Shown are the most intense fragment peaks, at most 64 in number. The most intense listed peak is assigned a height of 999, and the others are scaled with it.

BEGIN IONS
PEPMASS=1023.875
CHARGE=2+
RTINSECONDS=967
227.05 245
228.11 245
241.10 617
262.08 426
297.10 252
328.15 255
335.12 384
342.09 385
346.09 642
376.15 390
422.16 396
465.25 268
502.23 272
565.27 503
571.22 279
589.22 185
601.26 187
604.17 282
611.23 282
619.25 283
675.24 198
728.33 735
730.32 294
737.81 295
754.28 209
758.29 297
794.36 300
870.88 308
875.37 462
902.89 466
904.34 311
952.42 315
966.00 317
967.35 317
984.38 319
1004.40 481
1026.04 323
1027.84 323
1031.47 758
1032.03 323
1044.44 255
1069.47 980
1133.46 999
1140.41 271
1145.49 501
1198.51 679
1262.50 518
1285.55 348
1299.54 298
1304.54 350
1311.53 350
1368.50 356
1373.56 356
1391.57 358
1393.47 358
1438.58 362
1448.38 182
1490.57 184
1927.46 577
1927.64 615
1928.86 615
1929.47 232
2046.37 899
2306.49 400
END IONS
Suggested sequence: YPDPPGTM[Oxidation]EEEEEDDDY [98%]
Mods: oxidation on M8 | Chemical formula: C85H115N17O40S | Cleavages seen: 8 of 16 | From protein: C-type lectin domain family 17, member A (CLEC17A, Q6ZS10) | Protein positions: 10-26 | Protein's organism: Homo sapiens
Fragment matches: y2 at 297.10 | b3 at 376.15 | b7 at 728.33 | b8 at 875.37 | b9 at 1004.40 | b10 at 1133.46 | b11 at 1262.50 | b12 at 1391.57 | b10-CH4SO at 1069.47 | b11-CH4SO at 1198.51 | b12-H2O at 1373.56

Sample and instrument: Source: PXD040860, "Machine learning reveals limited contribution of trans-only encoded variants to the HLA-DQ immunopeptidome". The sample material stems from Homo sapiens. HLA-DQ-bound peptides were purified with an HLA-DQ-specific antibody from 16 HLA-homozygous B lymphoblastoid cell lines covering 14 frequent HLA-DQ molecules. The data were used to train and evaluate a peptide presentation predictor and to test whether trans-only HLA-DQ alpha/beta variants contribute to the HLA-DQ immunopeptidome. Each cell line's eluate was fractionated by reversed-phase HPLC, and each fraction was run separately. Sample conditions: run type: fraction series; strain: IHW09093; material: HLA-homozygous B lymphoblastoid cells; medium: RPMI with 15% fetal bovine serum and sodium pyruvate; extract: HLA-DQ-bound peptides (SPVL3 antibody affinity eluate); fraction: RP-HPLC fraction 20. No protease digestion was performed before the peptides were measured. What were the spectra measured on? TripleTOF 5600.